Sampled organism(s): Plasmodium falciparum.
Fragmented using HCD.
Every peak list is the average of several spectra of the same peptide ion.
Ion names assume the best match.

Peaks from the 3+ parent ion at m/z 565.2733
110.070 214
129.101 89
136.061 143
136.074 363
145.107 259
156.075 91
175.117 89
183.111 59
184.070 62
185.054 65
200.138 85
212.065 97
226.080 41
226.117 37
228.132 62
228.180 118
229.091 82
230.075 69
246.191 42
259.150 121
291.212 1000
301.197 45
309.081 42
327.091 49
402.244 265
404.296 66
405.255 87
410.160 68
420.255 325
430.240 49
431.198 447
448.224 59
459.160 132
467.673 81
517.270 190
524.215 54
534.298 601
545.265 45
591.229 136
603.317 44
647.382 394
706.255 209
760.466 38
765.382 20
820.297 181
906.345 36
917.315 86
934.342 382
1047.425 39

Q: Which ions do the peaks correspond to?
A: 291.212 -> y1, 420.255 -> y2, 534.298 -> y3, 647.382 -> y4, 760.466 -> y5, 259.150 -> b1, 431.198 -> b3, 591.229 -> b4, 706.255 -> b5, 820.297 -> b6, 934.342 -> b7, 1047.425 -> b8, 402.244 -> y2-H2O, 517.270 -> y3-NH3, 917.315 -> b7-NH3, 906.345 -> a7, 200.138 -> int. NL-CO, 228.132 -> int. NL, 229.091 -> int. NN, 230.075 -> int. DN, 145.107 -> intact tag

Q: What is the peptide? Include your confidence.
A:
1) [iTRAQ4plex]-NGDC[Carbamidomethyl]DNNLLNEK[iTRAQ4plex], very high, 99%

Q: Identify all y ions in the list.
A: y1, y2, y3, y4 and y5.

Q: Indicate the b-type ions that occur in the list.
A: b1, b3, b4, b5, b6, b7 and b8.